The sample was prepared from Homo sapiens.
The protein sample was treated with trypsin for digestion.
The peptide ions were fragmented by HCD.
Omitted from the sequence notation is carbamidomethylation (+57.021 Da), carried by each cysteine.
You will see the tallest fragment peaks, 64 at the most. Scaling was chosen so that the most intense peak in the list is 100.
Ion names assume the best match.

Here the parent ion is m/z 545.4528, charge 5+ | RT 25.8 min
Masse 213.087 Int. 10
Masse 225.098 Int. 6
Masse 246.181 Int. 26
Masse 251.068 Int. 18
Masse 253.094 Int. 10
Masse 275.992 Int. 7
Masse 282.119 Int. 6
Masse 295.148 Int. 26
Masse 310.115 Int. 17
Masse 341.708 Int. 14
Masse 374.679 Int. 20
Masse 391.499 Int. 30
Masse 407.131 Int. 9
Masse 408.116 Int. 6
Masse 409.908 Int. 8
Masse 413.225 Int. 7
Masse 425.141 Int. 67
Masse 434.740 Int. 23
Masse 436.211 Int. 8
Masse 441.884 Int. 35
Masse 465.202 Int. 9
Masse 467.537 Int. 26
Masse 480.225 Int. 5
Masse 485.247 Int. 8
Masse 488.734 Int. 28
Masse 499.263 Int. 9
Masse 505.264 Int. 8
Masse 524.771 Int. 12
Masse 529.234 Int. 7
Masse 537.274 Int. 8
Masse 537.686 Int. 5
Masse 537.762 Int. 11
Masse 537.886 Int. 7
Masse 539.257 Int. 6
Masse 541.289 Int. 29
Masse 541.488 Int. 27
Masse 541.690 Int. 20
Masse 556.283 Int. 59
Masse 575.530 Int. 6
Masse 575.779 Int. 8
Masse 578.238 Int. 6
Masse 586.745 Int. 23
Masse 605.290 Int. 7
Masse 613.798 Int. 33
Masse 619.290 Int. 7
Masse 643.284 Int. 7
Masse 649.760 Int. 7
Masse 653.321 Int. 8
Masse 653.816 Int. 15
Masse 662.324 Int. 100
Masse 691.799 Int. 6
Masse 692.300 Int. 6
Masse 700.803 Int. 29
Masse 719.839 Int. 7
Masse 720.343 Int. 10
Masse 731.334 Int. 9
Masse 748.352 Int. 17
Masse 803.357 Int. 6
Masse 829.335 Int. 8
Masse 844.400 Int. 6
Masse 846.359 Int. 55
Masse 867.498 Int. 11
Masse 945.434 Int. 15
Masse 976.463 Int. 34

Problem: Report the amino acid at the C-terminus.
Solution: The residue is arginine (R).

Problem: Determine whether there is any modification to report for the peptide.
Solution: Yes. To report: deamidation on N1.

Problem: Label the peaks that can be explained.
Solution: 413.225 (y3+ +HTR); 341.708 (y5++ +LR); 434.740 (y7++ +GE); 499.263 (y8++ +E); 556.283 (y9++ +N); 613.798 (y10++ +D); 662.324 (y11++ +P); 441.884 (y11+++); 719.839 (y12++ +D); 480.225 (y12+++); 310.115 (b3+ +N[Deamidated]GH); 425.141 (b4+ +D); 465.202 (b9++); 529.234 (b10++ +Q); 586.745 (b11++ +D); 391.499 (b11+++); 643.284 (b12++ +L); 700.803 (b13++ +D); 467.537 (b13+++); 605.290 (y10-NH3++); 653.321 (y11-H2O++); 653.816 (y11-NH3++); 407.131 (b4-H2O+); 408.116 (b4-NH3+); 691.799 (b13-H2O++); 282.119 (a3+); 213.087 (DP internal); 225.098 (HD-CO internal); 253.094 (HD internal); 505.264 (PGRGH internal); 692.300 (b13-H2O++ isotope); 720.343 (y12++ isotope)

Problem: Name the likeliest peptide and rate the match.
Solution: N[Deamidated]GHDPGRGHQDLDPDNEGELRHTR [99%]

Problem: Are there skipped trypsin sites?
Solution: 2 in total, after R7 and R21.